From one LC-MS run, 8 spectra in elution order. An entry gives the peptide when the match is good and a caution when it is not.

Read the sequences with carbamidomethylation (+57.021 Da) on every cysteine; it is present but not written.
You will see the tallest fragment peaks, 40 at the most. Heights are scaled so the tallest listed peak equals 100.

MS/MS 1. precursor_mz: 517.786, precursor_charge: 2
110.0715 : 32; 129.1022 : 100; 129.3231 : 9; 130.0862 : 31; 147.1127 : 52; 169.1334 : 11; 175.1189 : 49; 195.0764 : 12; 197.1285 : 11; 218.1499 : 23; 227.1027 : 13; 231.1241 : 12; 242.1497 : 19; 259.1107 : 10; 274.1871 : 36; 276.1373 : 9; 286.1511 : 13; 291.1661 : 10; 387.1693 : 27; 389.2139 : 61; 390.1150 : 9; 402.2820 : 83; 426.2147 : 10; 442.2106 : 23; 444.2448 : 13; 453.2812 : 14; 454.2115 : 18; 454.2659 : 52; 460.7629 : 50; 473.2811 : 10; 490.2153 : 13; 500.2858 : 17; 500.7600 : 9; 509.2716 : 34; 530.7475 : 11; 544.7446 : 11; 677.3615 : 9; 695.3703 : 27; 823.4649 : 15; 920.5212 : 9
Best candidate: NPKEW(kyn)TKK [highly likely]
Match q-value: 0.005; Species: Homo sapiens
Peak labels:
- 129.1022: y1-H2O
- 130.0862: y1-NH3
- 147.1127: y1
- 195.0764: b2-NH3
- 460.7629: y7++
- 509.2716: prec-NH3++
- 677.3615: y5-H2O
- 695.3703: y5
- 823.4649: y6
- 920.5212: y7

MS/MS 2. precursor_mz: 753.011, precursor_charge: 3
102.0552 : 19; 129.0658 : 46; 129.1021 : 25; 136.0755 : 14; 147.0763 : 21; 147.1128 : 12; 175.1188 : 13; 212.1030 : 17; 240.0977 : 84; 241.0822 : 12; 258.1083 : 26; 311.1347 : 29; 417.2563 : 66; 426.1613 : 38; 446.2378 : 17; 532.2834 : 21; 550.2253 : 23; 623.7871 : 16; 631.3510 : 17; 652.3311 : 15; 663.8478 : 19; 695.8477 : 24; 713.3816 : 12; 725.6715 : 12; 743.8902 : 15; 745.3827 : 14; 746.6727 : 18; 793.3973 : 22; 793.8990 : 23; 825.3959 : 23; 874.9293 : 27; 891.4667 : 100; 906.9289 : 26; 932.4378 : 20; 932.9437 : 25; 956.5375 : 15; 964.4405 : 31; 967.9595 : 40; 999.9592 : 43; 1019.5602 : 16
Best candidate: EQADYCVSHM(ox)KPYVDGKGR as its M+1 isotope [almost certain]
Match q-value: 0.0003; Species: Homo sapiens
Peak labels:
- 102.0552: a1
- 136.0755: imm(Y)
- 175.1188: y1
- 240.0977: b2-H2O
- 241.0822: b2-NH3
- 258.1083: b2
- 311.1347: b3-H2O
- 417.2563: y4
- 426.1613: b4-H2O
- 446.2378: y8++
- 532.2834: y5
- 631.3510: y6
- 652.3311: y11++
- 663.8478: y12-CH4SO++
- 695.8477: y12++
- 713.3816: y13-CH4SO++
- 745.3827: y13++
- 746.6727: prec-H2O+++
- 793.3973: y14-CH4SO++
- 793.8990: y14-CH4SO++ iso1
- 825.3959: y14++
- 874.9293: y15-CH4SO++
- 891.4667: y8
- 906.9289: y15++
- 932.4378: y16-CH4SO++
- 932.9437: y16-CH4SO++ iso1
- 964.4405: y16++
- 967.9595: y17-CH4SO++
- 999.9592: y17++
- 1019.5602: y9

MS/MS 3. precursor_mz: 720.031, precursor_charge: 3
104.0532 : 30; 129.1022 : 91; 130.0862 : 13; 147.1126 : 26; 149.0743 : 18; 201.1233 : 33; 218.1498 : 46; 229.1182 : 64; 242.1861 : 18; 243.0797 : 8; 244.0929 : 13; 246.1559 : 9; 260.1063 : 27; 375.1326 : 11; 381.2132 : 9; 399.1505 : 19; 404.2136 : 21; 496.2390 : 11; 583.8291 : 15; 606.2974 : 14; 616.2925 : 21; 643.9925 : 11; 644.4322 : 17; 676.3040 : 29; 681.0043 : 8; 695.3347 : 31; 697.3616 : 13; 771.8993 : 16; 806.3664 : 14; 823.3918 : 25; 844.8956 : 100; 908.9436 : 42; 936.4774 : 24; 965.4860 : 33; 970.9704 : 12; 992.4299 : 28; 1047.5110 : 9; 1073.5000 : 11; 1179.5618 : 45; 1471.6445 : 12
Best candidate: VELKGTVRPAN(deam)DFNPDADAK [highly likely]
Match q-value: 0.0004; Species: Homo sapiens
Peak labels:
- 129.1022: y1-H2O
- 130.0862: y1-NH3
- 147.1126: y1
- 201.1233: a2
- 218.1498: y2
- 229.1182: b2
- 242.1861: internal LK
- 399.1505: internal PAN(deam)D
- 404.2136: y4
- 583.8291: b11++
- 606.2974: y17+++
- 616.2925: y6
- 643.9925: y18+++
- 771.8993: b14++
- 844.8956: y16++
- 908.9436: y17++
- 965.4860: y18++
- 970.9704: b18++
- 992.4299: y9

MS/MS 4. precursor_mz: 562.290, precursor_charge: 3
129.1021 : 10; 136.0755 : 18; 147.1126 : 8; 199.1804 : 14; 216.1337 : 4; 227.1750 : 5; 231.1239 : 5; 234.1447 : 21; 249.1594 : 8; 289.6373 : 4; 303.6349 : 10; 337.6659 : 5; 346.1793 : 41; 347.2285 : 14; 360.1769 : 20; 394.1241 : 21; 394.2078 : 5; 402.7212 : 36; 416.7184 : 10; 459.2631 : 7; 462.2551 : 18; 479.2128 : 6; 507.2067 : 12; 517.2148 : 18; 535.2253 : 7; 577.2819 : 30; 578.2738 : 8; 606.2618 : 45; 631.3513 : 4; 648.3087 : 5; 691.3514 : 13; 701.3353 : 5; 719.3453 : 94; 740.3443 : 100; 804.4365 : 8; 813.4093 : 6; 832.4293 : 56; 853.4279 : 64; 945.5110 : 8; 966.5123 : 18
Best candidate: DN(-nh3)GKHALIIYDDLSK [more likely than not]
Peak labels:
- 129.1021: y1-H2O
- 136.0755: imm(Y)
- 147.1126: y1
- 199.1804: internal LI-CO
- 216.1337: y2-H2O
- 227.1750: internal LI
- 234.1447: y2
- 303.6349: b6++
- 347.2285: y3
- 360.1769: b7++
- 394.1241: internal YDD
- 416.7184: b8++
- 462.2551: y4
- 507.2067: internal IYDD
- 517.2148: b5-H2O
- 535.2253: b5
- 577.2819: y5
- 606.2618: b6
- 691.3514: a7
- 701.3353: b7-H2O
- 719.3453: b7
- 740.3443: y6
- 804.4365: a8
- 832.4293: b8
- 853.4279: y7
- 945.5110: b9
- 966.5123: y8

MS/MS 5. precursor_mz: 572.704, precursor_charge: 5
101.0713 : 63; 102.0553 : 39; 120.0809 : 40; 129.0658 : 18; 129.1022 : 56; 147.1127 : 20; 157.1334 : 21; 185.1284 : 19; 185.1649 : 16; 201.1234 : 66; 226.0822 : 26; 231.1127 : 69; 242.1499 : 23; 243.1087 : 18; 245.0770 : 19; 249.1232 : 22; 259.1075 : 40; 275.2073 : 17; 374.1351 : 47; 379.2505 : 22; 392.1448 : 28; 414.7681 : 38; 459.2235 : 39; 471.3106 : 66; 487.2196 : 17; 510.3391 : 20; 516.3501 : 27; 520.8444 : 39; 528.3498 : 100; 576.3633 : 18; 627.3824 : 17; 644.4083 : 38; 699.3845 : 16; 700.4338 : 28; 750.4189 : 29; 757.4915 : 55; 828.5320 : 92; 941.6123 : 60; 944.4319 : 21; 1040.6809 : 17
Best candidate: EFDINQQNSKIEDEQVLALQLQKK as its M+1 isotope [highly likely]
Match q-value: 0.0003; Species: Homo sapiens
Peak labels:
- 101.0713: imm(Q)
- 102.0553: a1
- 120.0809: imm(F)
- 129.1022: y1-H2O
- 147.1127: y1
- 157.1334: internal LA-CO
- 185.1284: internal LA
- 242.1499: internal LQ
- 243.1087: internal NQ
- 245.0770: internal ED
- 249.1232: a2
- 259.1075: b2-H2O
- 275.2073: y2
- 374.1351: b3-H2O
- 379.2505: y6++
- 392.1448: b3
- 414.7681: y7++
- 471.3106: y8++
- 487.2196: b4-H2O
- 516.3501: y4
- 520.8444: y9++
- 576.3633: y10-NH3++
- 627.3824: y5-NH3
- 644.4083: y5
- 757.4915: y6
- 828.5320: y7
- 941.6123: y8
- 1040.6809: y9

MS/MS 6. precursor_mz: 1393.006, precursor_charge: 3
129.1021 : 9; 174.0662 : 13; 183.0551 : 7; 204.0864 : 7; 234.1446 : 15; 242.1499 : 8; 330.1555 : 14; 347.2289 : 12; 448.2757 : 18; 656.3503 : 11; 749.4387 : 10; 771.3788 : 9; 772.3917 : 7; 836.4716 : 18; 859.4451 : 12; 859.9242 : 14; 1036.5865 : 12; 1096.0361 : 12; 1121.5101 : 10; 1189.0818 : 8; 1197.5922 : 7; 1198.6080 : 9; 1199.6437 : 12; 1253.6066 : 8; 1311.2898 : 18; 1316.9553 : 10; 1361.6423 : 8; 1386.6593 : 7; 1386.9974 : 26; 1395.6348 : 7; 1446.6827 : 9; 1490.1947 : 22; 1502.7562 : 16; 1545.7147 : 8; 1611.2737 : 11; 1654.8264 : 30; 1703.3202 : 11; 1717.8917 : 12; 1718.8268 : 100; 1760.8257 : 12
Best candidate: VQW(ox)KVDNALQSGNSQESVTEQDSKDSTYSLSSTLTLSK [less likely]
Peak labels:
- 129.1021: y1-H2O
- 234.1446: y2
- 242.1499: internal LQ
- 347.2289: y3
- 448.2757: y4
- 749.4387: y7
- 772.3917: b6
- 836.4716: y8
- 859.4451: y16++
- 1036.5865: y10
- 1096.0361: y20++
- 1189.0818: y22++
- 1198.6080: b10
- 1199.6437: y11
- 1253.6066: y23++
- 1386.9974: prec-H2O+++
- 1395.6348: b25++
- 1446.6827: y27++
- 1490.1947: y28++
- 1502.7562: y14
- 1545.7147: y29-NH3++
- 1703.3202: y32++
- 1717.8917: y16
- 1760.8257: y33++

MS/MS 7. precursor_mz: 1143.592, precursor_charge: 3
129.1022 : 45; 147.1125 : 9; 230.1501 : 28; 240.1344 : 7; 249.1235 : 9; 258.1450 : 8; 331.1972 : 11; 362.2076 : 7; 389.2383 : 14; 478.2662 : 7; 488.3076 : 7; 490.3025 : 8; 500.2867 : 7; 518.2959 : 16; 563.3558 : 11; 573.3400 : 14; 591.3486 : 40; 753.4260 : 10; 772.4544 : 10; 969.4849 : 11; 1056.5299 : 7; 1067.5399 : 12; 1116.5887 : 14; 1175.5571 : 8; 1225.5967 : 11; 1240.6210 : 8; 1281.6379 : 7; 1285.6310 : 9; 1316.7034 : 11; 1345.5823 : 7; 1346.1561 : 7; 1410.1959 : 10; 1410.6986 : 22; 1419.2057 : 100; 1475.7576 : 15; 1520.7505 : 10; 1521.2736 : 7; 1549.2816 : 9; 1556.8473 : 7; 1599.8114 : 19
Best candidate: TKTFLPVALSCRDEIENHSLSQEGNLVLEK as its M+1 isotope [highly likely]
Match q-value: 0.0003; Species: Homo sapiens
Peak labels:
- 129.1022: y1-H2O
- 147.1125: y1
- 230.1501: b2
- 249.1235: internal TF
- 258.1450: y2-H2O
- 331.1972: b3
- 362.2076: internal TFL
- 389.2383: y3
- 478.2662: b4
- 488.3076: y4
- 490.3025: internal KTFL
- 563.3558: a5
- 573.3400: b5-H2O
- 591.3486: b5
- 772.4544: y7
- 1056.5299: b18++
- 1116.5887: y10
- 1285.6310: y22++
- 1316.7034: y12
- 1410.1959: y25-H2O++
- 1410.6986: y25-NH3++
- 1419.2057: y25++
- 1475.7576: y26++
- 1549.2816: y27++
- 1599.8114: y28++

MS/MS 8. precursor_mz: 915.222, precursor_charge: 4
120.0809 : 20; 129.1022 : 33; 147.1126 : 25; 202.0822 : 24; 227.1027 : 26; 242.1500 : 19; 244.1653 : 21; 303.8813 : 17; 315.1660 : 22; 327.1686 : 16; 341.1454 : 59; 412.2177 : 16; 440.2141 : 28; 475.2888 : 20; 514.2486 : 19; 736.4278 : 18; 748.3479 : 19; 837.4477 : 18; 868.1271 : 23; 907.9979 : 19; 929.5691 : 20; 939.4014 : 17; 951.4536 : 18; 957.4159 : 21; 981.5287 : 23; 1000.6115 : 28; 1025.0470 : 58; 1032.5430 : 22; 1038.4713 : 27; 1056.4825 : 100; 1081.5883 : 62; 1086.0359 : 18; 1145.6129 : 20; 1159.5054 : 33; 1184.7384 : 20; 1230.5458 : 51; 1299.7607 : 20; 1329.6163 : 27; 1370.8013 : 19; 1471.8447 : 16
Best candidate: KEPVGDDESVPENVLSFDDLTADALANLKVSQIK as its M+1 isotope [highly likely]
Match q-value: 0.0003; Species: Homo sapiens
Peak labels:
- 120.0809: imm(F)
- 129.1022: y1-H2O
- 147.1126: y1
- 227.1027: internal EP
- 242.1500: internal QI
- 315.1660: internal VSQ
- 341.1454: internal PEN
- 440.2141: internal VPEN
- 475.2888: y4
- 736.4278: y14++
- 748.3479: b14++
- 907.9979: y17++
- 929.5691: y8
- 939.4014: b9-H2O
- 957.4159: b9
- 981.5287: y18++
- 1000.6115: y9
- 1025.0470: y19++
- 1038.4713: b10-H2O
- 1056.4825: b10
- 1081.5883: y20++
- 1184.7384: y11
- 1299.7607: y12
- 1370.8013: y13
- 1471.8447: y14

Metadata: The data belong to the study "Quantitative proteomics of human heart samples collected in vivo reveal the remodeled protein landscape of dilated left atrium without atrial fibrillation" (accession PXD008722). Organism(s): Homo sapiens. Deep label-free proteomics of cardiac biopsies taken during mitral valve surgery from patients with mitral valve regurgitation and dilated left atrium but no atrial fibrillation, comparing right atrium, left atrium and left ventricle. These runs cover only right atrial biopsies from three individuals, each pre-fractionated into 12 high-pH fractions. Recorded for this sample: material: right atrium biopsy; clinical group: mitral valve regurgitation; fraction: 10. Protein cleavage by trypsin. Measured on Q Exactive (HCD).